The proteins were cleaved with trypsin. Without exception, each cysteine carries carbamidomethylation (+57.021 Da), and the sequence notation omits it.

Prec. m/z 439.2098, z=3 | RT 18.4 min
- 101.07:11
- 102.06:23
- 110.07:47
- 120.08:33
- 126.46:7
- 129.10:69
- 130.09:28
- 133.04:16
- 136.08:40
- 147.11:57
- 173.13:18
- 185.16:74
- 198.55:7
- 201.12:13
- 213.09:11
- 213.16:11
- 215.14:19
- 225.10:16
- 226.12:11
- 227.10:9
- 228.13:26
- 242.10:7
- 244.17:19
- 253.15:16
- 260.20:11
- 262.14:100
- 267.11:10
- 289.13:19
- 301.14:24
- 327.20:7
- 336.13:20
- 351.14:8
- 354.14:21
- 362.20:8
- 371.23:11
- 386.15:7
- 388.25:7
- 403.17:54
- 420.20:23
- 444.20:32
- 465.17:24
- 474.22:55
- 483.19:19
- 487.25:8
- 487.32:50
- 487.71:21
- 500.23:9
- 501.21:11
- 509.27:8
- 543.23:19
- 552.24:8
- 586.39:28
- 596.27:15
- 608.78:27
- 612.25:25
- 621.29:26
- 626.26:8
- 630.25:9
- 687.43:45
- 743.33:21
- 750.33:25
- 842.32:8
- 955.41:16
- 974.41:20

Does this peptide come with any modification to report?
None to report.

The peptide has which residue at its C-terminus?
Lysine (K).

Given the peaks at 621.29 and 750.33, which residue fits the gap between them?
The interval measures 129.04 and matches glutamate (E), residue mass 129.04.

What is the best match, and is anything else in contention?
1. VLESHEFPDDK (confidence 99%)

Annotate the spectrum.
262.14 y2
185.16 a2
129.10 y1-H2O
147.11 y1
474.22 y4
110.07 H immonium
120.08 F immonium
444.20 y7^2+
130.09 y1-NH3
608.78 y10^2+
621.29 y5
750.33 y6
102.06 E immonium
354.14 int(ESH)
487.71 y8^2+
336.13 int(ESH-H2O)
974.41 y8
543.23 y9-H2O^2+
225.10 int(SH)
501.21 int(SHEF)
213.16 b2
213.09 int(PD)
267.11 int(HE)
552.24 y9^2+
Probably co-isolated: CKNPETVVQIK, charge 3, m/z 439.24; its peaks: y2 260.20, b2 289.13, y3 388.25, b3 403.17, y4 487.32, b4 500.23, y5 586.39, y6 687.43